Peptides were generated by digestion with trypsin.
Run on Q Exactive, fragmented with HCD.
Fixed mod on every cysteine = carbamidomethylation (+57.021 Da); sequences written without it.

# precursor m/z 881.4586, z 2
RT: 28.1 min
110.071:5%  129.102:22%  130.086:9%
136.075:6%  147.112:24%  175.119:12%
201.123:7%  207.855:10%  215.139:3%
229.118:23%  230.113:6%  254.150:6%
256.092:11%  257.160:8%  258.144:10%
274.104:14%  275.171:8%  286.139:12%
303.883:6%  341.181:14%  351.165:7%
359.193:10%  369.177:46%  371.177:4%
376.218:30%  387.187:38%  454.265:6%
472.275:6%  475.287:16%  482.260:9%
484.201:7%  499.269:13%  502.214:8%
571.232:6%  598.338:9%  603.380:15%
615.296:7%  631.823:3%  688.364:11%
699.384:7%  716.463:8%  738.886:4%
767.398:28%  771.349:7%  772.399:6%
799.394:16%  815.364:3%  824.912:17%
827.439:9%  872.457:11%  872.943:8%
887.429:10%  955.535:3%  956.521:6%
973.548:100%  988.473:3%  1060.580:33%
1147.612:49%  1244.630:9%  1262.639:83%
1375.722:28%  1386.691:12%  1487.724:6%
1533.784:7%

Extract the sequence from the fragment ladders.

At charge 2+, a precursor m/z of 881.4586 gives a neutral mass of 1760.903 Da.

In the y series, reading runs from the C-terminus and begins at water plus a proton (19.018):
y1 147.112: +128.094 = K
y2 275.171: +128.059 = Q
y3 376.218: +101.047 = T
y4 475.287: +99.069 = V
y5 603.380: +128.093 = K
y6 716.463: +113.083 = L/I
y8 973.548: +257.085 = possibly C(+57.02) + P, or E + Q
y9 1060.580: +87.032 = S
y10 1147.612: +87.032 = S
y11 1262.639: +115.027 = D
y12 1375.722: +113.083 = L/I
y14 1533.784: +158.062 = possibly A + S, or G + T
Taking the last y ion from MH+ leaves 228.13 = possibly D + L/I, or E + V

Take a proton (1.007) as the start and read the b series from the N-terminus:
b2 229.118: +228.111 = possibly D + L/I, or E + V, or M + P
b3 286.139: +57.021 = G
b4 387.187: +101.048 = T
b6 615.296: +228.109 = possibly D + L/I, or E + V, or M + P
b? 1386.691: +771.395 = an unassigned stretch
Taking water and the last b ion from MH+ leaves 357.21 = an unassigned stretch

These steps get as far as {228.111}GTLDSS{257.085}LKVTQK, leaving the gaps open. Any L could be I.

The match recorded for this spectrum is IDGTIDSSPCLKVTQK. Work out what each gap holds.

228.111 Da is ID, whose residues add up to 228.111.
257.085 Da is PC(cam), whose residues add up to 257.083.
Total: 1760.898 Da calculated, 1760.903 Da from the precursor.

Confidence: near certain, 99%
Peak assignments: {"147.112": "y1", "275.171": "y2", "376.218": "y3", "475.287": "y4", "603.380": "y5", "716.463": "y6", "973.548": "y8", "1060.580": "y9", "1147.612": "y10", "1262.639": "y11", "631.823": "y11++", "1375.722": "y12", "688.364": "y12++", "738.886": "y13++", "1533.784": "y14", "767.398": "y14++", "824.912": "y15++", "229.118": "b2", "286.139": "b3", "387.187": "b4", "615.296": "b6", "1386.691": "b13", "129.102": "y1-H2O", "130.086": "y1-NH3", "257.160": "y2-H2O", "359.193": "y3-NH3", "955.535": "y8-H2O", "956.521": "y8-NH3", "1244.630": "y11-H2O", "369.177": "b4-H2O", "482.260": "b5-H2O", "771.349": "b8-H2O", "799.394": "b15-H2O++", "201.123": "a2", "258.144": "a3", "872.457": "precursor-H2O++", "872.943": "precursor-NH3++", "215.139": "int TI", "230.113": "int TQ", "256.092": "int DGT-H2O", "274.104": "int DGT", "371.177": "int PCL", "499.269": "int PCLK", "598.338": "int PCLKV", "699.384": "int PCLKVT"}